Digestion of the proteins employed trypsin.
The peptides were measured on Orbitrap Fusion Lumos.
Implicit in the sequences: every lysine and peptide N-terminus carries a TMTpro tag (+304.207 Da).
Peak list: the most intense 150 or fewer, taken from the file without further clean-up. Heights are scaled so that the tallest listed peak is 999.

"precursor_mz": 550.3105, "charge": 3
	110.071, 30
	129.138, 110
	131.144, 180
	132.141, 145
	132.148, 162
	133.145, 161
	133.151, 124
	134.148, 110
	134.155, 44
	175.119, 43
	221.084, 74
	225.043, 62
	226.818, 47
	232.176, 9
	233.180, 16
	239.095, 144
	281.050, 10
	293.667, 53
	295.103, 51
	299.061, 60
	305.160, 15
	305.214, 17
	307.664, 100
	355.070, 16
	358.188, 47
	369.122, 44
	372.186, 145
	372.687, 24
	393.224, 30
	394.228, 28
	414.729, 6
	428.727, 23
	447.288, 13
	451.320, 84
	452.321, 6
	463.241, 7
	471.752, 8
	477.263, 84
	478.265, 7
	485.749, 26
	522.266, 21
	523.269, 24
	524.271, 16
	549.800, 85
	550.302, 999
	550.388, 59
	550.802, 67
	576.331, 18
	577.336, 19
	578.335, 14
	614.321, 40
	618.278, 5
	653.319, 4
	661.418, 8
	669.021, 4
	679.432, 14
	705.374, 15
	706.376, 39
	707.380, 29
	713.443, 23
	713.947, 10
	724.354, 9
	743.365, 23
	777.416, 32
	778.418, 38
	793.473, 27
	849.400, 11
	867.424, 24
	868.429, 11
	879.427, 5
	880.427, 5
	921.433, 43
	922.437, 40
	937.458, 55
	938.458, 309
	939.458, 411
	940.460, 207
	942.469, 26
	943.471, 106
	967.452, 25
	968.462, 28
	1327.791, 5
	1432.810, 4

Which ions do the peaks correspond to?
451.320 is y1 | 679.432 is y3 | 793.473 is y4 | 477.263 is b2 | 614.321 is b3 | 307.664 is b3++ | 743.365 is b4 | 372.186 is b4++ | 428.727 is b5++ | 485.749 is b6++ | 661.418 is y3-H2O | 110.071 is Imm-H | 305.214 is whole tag | 129.138 is tag reporter | 131.144 is tag reporter | 132.141 is tag reporter | 132.148 is tag reporter | 133.145 is tag reporter | 133.151 is tag reporter | 134.148 is tag reporter | 134.155 is tag reporter | 372.687 is b4++ isotope | 452.321 is y1 isotope | 478.265 is b2 isotope

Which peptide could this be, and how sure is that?
GDHELNEVK
Match probability: 99%
Lower-ranked matches: none
Likely interfering peptide: AAEEAFR/2 at m/z 549.30, with 175.119 is y1 | 393.224 is y3 | 447.288 is b2 | 522.266 is y4 | 576.331 is b3 | 705.374 is b4